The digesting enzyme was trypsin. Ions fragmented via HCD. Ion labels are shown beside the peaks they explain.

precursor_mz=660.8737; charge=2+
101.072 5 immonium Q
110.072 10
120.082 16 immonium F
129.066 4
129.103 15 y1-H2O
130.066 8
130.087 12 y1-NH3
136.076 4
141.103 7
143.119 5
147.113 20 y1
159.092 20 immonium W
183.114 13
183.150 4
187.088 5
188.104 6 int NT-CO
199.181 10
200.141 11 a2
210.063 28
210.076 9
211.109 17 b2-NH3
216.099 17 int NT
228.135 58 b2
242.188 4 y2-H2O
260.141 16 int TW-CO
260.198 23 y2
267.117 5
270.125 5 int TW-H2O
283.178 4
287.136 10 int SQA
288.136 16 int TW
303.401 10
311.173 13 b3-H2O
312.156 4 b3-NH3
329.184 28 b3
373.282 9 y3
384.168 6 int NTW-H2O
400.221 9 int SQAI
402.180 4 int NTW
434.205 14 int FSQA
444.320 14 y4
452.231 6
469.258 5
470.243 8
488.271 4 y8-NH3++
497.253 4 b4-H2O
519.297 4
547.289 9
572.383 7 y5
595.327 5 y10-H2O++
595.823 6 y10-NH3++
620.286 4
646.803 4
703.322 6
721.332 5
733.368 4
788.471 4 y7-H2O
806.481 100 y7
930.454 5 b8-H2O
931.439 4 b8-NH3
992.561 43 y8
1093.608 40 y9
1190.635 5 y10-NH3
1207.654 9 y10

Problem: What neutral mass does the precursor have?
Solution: The m/z less the proton mass (1.00728), all multiplied by 2, is 1319.733 Da.

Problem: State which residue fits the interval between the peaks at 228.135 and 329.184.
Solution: The residue mass of threonine (T) is 101.048, which matches the gap of 101.049.

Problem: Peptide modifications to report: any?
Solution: Negative.

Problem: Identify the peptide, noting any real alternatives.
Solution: INTWFSQAILK (near certain)